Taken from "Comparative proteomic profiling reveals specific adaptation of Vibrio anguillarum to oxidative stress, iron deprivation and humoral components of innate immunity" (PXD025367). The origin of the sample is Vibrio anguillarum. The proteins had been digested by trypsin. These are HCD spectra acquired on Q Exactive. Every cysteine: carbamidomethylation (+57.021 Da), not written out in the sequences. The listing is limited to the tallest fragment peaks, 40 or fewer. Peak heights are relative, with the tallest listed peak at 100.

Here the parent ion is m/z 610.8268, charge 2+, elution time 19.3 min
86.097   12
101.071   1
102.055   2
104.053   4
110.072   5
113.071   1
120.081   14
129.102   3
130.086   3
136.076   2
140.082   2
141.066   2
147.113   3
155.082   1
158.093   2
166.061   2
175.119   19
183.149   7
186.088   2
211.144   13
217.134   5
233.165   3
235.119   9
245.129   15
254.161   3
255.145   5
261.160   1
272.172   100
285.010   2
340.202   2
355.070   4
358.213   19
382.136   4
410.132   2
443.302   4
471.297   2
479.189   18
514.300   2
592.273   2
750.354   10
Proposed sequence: LPFIPHEDPR
Confidence in the match: confident
Mods: none | Calculated monoisotopic mass: 1219.6350 Da | Precursor mass error: +3.3 ppm | Explained intensity: 88% | Bond coverage: 5 of 9 | Taxon: Vibrio anguillarum | Precursor neutral mass: 1219.639 Da | Order not fixed by the main ion series: L1-P2, P5-D8
Labelled peaks:
- 175.119: y1+
- 272.172: y2+
- 750.354: y6+
- 211.144: b2+
- 358.213: b3+
- 471.297: b4+
- 158.093: y1-NH3+
- 254.161: y2-H2O+
- 255.145: y2-NH3+
- 340.202: b3-H2O+
- 183.149: a2+
- 443.302: a4+
- 217.134: int PF-CO
- 233.165: int FI-CO
- 235.119: int PH
- 245.129: int PF
- 261.160: int FI
- 382.136: int HED
- 479.189: int PHED
- 86.097: immonium L/I
- 102.055: immonium E
- 110.072: immonium H
- 120.081: immonium F